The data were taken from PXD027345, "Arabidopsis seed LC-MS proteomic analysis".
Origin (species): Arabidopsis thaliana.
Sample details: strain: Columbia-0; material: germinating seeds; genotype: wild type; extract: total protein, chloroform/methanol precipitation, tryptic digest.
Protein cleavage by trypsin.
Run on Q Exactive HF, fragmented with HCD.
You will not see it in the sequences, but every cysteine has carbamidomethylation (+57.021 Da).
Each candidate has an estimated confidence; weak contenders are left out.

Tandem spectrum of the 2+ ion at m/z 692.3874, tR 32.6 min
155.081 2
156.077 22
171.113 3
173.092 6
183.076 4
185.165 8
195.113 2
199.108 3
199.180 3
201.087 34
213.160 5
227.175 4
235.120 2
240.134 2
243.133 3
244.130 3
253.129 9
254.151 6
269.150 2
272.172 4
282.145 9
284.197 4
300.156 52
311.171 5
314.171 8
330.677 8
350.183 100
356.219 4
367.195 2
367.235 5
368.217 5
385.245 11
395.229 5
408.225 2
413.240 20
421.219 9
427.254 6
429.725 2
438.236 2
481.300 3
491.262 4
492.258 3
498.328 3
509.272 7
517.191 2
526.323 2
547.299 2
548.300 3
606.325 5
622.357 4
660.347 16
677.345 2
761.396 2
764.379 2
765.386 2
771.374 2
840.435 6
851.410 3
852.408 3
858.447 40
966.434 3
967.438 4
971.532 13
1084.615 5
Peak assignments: y(1) (156.08), internal AV (171.11), a(2) (173.09), b(2)-18 (183.08), internal VI-28 (185.17), internal PP (195.11), internal PT (199.11), internal IL-28 (199.18), b(2) (201.09), internal VI (213.16), internal IL (227.18), y(2)-18 (235.12), internal PAA (240.13), y(2) (253.13), b(3)-18 (282.15), internal AVI (284.20), b(3) (300.16), internal PAAA (311.17), y(7)^2+ (330.68), y(3) (350.18), internal PTPA (367.20), a(4) (385.25), b(4)-18 (395.23), internal PAAAP (408.23), b(4) (413.24), y(4) (421.22), y(9)^2+ (429.73), internal PTPAA (438.24), y(5) (492.26), a(5) (498.33), internal PTPAAA (509.27), b(5) (526.32), y(7) (660.35), y(8) (761.40), y(9)-18 (840.44), y(9) (858.45), y(10) (971.53), y(11) (1084.62)
Interpretation: EAVILPTPAAAPPH 0.99
Modifications: none
Chemical formula: C64H102N16O18
Theoretical neutral mass: 1382.7558 Da
Mass error: +3.2 ppm
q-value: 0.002
Specificity: one end was not made by the enzyme
Residues the ladder does not order: E1-A2, P8-A9